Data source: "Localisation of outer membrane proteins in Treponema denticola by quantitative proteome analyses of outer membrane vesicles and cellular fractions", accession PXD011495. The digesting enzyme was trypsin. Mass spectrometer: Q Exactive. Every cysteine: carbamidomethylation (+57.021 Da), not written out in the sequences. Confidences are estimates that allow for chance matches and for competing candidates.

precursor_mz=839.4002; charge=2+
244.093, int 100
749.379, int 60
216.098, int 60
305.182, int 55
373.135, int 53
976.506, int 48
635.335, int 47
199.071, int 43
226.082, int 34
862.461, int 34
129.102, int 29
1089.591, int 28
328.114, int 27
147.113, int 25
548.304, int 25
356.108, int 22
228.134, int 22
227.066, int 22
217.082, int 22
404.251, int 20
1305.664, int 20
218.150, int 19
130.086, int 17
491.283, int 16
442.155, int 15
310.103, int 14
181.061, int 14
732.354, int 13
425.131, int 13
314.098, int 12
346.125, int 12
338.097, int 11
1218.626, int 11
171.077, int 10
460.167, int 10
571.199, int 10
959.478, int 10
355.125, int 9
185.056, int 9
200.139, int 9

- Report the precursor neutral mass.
  1676.786 Da, which is the difference m/z − 1.00728 multiplied by 2.

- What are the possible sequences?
  NEESELNLNSGSVSAK - 99%

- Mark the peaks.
  147.113 is y1; 218.150 is y2; 305.182 is y3; 404.251 is y4; 491.283 is y5; 548.304 is y6; 635.335 is y7; 749.379 is y8; 862.461 is y9; 976.506 is y10; 1089.591 is y11; 1218.626 is y12; 1305.664 is y13; 244.093 is b2; 373.135 is b3; 460.167 is b4; 129.102 is y1-H2O; 130.086 is y1-NH3; 200.139 is y2-H2O; 732.354 is y8-NH3; 959.478 is y10-NH3; 226.082 is b2-H2O; 227.066 is b2-NH3; 355.125 is b3-H2O; 356.108 is b3-NH3; 442.155 is b4-H2O; 571.199 is b5-H2O; 216.098 is a2; 199.071 is ES-H2O internal; 217.082 is ES internal; 228.134 is LN internal; 328.114 is EES-H2O internal; 346.125 is EES internal

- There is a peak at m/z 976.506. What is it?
  Ion: y10. m/z: 976.506. Corresponds to the last 10 residues (NLNSGSVSAK), charge 1+.

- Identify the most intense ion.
  The identity of the m/z 244.093 peak is b2: the first 2 residues (NE), charge 1+.

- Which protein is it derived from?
  FecR protein domain-containing protein (TDE_1985, Q73L80), residues 123 to 138.